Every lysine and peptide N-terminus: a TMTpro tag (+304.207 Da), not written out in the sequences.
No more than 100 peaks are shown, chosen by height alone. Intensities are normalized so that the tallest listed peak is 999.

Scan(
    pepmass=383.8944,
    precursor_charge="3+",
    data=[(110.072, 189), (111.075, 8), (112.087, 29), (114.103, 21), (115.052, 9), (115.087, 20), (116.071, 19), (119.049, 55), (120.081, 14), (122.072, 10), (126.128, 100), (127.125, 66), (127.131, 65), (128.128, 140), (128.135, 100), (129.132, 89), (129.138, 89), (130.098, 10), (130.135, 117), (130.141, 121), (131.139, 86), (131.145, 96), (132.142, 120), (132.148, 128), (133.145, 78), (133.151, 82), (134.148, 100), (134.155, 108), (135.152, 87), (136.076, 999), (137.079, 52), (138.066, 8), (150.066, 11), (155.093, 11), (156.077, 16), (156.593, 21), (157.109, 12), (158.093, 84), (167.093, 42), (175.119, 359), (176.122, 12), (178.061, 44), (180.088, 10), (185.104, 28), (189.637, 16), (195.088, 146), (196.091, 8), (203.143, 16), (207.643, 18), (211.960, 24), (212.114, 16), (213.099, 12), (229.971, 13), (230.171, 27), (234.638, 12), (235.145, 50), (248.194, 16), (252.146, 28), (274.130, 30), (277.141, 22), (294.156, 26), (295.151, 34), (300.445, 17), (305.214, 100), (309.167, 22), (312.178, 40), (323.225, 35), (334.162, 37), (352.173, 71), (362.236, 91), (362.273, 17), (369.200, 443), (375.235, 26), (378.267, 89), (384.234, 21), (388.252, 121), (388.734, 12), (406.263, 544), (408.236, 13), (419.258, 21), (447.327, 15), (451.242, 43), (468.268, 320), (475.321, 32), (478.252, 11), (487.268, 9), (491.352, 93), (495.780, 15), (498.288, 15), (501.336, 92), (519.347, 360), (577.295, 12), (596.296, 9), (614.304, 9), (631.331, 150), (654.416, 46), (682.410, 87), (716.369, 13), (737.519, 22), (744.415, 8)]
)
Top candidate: TIYVGHR
Assignment confidence: secure
Modifications: only the fixed ones
Chemical formula: C46[13C]7H85N13[15N]2O13
Calculated monoisotopic mass: 1148.6627 Da
Cleavages seen: 6 of 6
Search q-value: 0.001
Source protein: Phospholipid-transporting ATPase IH (ATP11A, P98196)
Protein positions: 25-31
Species: Homo sapiens
Observed mass: 1148.661 Da
Marked peaks: 110.072 is H immonium | 111.075 is H immonium+i | 112.087 is R-NH3 immonium | 126.128 is tag reporter | 127.125 is tag reporter | 127.131 is tag reporter | 128.128 is tag reporter | 128.135 is tag reporter | 129.132 is tag reporter | 129.138 is tag reporter | 130.135 is tag reporter | 130.141 is tag reporter | 131.139 is tag reporter | 131.145 is tag reporter | 132.142 is tag reporter | 132.148 is tag reporter | 133.145 is tag reporter | 133.151 is tag reporter | 134.148 is tag reporter | 134.155 is tag reporter | 135.152 is tag reporter | 136.076 is Y immonium | 137.079 is Y immonium+i | 156.593 is y2^2 | 157.109 is y1-H2O | 158.093 is y1-NH3 | 167.093 is int. GH-CO | 175.119 is y1 | 176.122 is y1+i | 185.104 is y3^2 | 195.088 is int. GH | 196.091 is int. GH+i | 234.638 is y4^2 | 294.156 is int. VGH | 295.151 is y2-NH3 | 305.214 is intact tag | 312.178 is y2 | 352.173 is y3-NH3 | 369.200 is y3 | 378.267 is a1 | 406.263 is b1 | 451.242 is y4-NH3 | 468.268 is y4 | 491.352 is a2 | 501.336 is b2-H2O | 519.347 is b2 | 614.304 is y5-NH3 | 631.331 is y5 | 654.416 is a3 | 682.410 is b3 | 744.415 is y6

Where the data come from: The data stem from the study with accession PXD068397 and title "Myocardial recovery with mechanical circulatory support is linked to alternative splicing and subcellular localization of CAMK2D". The sample is from Homo sapiens. Proteins were proteolysed with trypsin. The spectra were recorded on Q Exactive HF-X. Multiply charged fragments may be listed at their singly charged m/z, since the data were charge-deconvoluted.